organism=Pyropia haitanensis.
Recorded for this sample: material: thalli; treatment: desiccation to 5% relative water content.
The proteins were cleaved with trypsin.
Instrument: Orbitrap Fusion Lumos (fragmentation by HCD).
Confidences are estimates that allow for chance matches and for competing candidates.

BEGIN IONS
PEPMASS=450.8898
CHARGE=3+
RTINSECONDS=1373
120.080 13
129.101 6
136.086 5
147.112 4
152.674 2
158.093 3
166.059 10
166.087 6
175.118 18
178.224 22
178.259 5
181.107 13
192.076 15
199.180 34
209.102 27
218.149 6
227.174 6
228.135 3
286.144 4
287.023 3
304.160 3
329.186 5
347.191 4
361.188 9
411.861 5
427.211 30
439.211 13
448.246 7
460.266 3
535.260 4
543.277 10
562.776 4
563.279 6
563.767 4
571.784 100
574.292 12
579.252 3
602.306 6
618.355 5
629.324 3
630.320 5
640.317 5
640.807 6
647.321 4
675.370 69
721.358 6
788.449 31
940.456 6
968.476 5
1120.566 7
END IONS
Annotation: -
Call: no confident match
Precursor neutral mass: 1349.648 Da